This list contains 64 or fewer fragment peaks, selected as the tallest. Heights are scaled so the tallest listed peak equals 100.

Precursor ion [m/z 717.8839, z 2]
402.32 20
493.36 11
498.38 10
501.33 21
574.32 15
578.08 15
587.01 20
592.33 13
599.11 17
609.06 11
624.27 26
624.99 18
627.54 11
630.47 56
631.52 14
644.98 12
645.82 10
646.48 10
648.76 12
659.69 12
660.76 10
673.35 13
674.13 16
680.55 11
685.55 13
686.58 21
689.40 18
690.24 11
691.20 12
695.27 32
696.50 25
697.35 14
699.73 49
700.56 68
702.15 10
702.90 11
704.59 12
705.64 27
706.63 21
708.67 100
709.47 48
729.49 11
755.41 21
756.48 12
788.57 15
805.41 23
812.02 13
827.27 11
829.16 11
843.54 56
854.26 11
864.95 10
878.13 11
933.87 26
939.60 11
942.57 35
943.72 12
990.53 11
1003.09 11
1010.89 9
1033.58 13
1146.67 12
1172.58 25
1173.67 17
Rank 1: VYTEVNVEVLNR
Certainty: high, 99%
Other contenders: -
Modified residues: none
Calculated monoisotopic mass: 1433.7514 Da
Precursor mass error: +1.3 ppm
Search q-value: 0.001
Measured neutral mass: 1433.753 Da
Residues whose order the peaks leave open: V1-Y2, T3-E4, N11-R12
Peaks accounted for: y3 = 402.32 | b4 = 493.36 | y4 = 501.33 | b5-H2O = 574.32 | y10 2+ = 587.01 | b5 = 592.33 | y5 = 630.47 | y5 13C = 631.52 | b6-NH3 = 689.40 | p-H2O 2+ = 708.67 | y6 = 729.49 | b7 = 805.41 | y7 = 843.54 | y8 = 942.57 | y8 13C = 943.72 | b9 = 1033.58 | b10 = 1146.67 | y10 = 1172.58 | y10 13C = 1173.67

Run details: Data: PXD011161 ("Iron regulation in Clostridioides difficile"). Sampled organism(s): Clostridioides difficile 050-P50-2011. The study examines how Clostridioides difficile adapts to iron limitation and what role the ferric uptake regulator Fur plays, using transcriptomics, proteomics and metabolomics. Wild type and a fur mutant were grown in minimal medium with low (0.2 µM) or high (15 µM) iron and harvested in exponential phase. Sample conditions: material: cells (cytoplasmic proteome); genotype: wild type; treatment: low iron; dose: 0.2 µM iron; time: exponential growth phase; medium: Clostridium difficile minimal medium (CDMM). Peptides were generated by digestion with trypsin. Instrument used: LTQ Orbitrap Elite. Fragmentation used: CID. The fragment scans are low resolution (about ±0.5 m/z).